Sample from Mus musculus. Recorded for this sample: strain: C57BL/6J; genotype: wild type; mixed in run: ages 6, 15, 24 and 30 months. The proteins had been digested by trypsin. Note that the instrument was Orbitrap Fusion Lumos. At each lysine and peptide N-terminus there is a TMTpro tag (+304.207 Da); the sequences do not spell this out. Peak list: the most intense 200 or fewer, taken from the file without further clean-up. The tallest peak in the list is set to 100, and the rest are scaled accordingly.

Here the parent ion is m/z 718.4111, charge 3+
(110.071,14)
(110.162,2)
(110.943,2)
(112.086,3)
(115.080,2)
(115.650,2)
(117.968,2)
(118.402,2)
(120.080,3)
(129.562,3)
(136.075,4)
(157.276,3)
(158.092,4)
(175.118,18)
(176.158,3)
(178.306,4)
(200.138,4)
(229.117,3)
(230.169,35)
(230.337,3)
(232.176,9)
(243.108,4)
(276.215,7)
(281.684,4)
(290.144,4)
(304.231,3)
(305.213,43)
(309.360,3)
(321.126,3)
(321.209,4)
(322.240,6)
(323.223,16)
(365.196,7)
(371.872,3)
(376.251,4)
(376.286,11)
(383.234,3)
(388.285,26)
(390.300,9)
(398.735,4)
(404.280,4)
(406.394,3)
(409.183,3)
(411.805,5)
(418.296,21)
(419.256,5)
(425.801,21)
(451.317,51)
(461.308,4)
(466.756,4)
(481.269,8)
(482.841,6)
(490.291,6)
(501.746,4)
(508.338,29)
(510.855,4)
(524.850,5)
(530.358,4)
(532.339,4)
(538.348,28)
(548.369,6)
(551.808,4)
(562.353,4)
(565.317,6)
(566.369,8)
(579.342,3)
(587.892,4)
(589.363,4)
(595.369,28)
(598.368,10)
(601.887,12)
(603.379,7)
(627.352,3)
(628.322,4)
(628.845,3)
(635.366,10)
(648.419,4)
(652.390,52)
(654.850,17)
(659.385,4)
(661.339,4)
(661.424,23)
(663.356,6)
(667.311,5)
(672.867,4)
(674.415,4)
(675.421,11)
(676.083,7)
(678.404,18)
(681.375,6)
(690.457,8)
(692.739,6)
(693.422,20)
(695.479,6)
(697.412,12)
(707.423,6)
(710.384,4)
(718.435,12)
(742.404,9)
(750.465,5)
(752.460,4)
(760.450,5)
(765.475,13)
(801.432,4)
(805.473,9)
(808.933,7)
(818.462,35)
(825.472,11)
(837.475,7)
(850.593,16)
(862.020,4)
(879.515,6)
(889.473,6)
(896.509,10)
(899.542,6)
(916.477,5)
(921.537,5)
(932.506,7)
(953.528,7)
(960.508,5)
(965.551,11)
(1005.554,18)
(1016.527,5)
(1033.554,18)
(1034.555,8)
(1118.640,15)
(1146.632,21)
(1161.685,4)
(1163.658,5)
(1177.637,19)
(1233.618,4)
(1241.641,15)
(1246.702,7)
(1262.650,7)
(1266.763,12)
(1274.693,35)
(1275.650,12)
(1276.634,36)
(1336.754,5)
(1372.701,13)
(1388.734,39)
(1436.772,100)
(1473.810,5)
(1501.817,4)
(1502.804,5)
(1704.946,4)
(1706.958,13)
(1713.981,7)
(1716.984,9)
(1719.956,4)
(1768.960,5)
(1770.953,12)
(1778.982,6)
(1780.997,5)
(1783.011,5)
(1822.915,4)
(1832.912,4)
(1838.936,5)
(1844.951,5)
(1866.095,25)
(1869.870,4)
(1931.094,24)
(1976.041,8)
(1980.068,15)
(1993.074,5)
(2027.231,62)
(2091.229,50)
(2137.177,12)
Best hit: REIDNTLQNINSK
Confidence: 0.99
Mods: only the fixed ones; Formula: C79[13C]14H159N23[15N]4O30; Precursor mass error: +0.8 ppm; Share of listed intensity explained: 25%; Bond coverage: 10 of 12; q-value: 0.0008; Protein match: Spectrin alpha chain, erythrocytic 1 (Spta1, P08032); Order taken from the database: E2-D4
Matched peaks:
ion	m/z
R-NH3 immonium	112.086
tag ion	305.213
y_1	451.317
b_1	461.308
b_5^2+	466.756
y_2	538.348
b_8-H2O^2+	628.845
y_3-NH3	635.366
y_3	652.390
b_10-H2O^2+	742.404
y_4	765.475
b_4-NH3	801.432
b_4	818.462
y_5	879.515
b_5	932.506
a_6	1005.554
b_6-NH3	1016.527
b_6	1033.554
b_6 iso1	1034.555
a_7	1118.640
b_7	1146.632
a_8	1246.702
b_8	1274.693
b_9	1388.734
b_10	1501.817